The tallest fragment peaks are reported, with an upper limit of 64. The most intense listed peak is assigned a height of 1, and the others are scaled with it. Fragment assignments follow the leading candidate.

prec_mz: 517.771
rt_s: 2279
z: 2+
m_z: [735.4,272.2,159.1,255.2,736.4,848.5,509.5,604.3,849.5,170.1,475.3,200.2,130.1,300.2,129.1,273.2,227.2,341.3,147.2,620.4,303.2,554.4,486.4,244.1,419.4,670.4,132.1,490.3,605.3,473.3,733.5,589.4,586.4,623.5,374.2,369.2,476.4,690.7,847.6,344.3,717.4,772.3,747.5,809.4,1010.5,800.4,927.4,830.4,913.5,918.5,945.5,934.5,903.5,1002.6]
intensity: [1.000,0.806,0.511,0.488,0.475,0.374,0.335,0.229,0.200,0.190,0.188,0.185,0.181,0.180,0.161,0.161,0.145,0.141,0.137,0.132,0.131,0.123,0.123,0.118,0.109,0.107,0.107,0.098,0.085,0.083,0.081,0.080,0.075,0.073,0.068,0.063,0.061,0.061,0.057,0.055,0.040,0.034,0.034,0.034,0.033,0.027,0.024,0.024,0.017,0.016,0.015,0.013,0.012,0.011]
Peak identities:
y1+	147.2
y3+	374.2
y4+	475.3
y5+	604.3
y6+	735.4
y7+	848.5
b2+	300.2
y1-H2O+	129.1
y1-NH3+	130.1
y5-H2O+	586.4
y6-H2O+	717.4
y7-H2O+	830.4
b6-NH3+	772.3
a2+	272.2
y4+ M+1	476.4
y5+ M+1	605.3
y6+ M+1	736.4
y7+ M+1	849.5
Peptide matches:
  WLMETQVK	0.99
Theoretical neutral mass: 1033.5267 Da
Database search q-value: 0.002
Protein match: Protein PIMREG (Pimreg, Q8BFY7)
Location: 108-115
Observed mass: 1033.527 Da
Order not fixed by the main ion series: Q6-V7

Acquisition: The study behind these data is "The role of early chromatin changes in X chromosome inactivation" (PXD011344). The biological material was derived from Mus musculus. Sample details: strain: TX1072 female embryonic stem cell line or derived clone; material: embryonic stem cell nuclear extract; extract: anti-FLAG immunoprecipitation, on-bead digest. The digest was prepared with trypsin. Data were collected with HCD fragmentation on Orbitrap Fusion. Low-resolution MS/MS; allow 0.5 m/z on fragment masses.